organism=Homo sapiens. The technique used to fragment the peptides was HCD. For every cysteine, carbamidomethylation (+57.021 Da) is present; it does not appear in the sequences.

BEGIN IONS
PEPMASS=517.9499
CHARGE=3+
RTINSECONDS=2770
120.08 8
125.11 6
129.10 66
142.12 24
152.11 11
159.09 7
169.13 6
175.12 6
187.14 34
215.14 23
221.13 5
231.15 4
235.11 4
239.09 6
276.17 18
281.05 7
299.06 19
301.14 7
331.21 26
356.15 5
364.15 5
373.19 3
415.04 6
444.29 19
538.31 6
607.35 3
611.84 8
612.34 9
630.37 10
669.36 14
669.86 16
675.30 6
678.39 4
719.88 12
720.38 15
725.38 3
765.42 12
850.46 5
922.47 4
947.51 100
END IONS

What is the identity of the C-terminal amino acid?
The residue is arginine (R).

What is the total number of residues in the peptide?
The peptide has 13 residues.

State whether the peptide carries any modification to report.
Negative.

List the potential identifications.
- LTDFKPGYWIGVR, very high

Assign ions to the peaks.
120.08 -> imm(F), 159.09 -> imm(W), 175.12 -> y1, 187.14 -> a2, 215.14 -> b2, 276.17 -> internal FK, 331.21 -> y3, 364.15 -> internal TDF, 444.29 -> y4, 538.31 -> y9++, 611.84 -> y10++, 612.34 -> y10++ isotope, 630.37 -> y5, 669.36 -> y11++, 669.86 -> y11++ isotope, 719.88 -> y12++, 720.38 -> y12++ isotope, 850.46 -> y7, 922.47 -> b8, 947.51 -> y8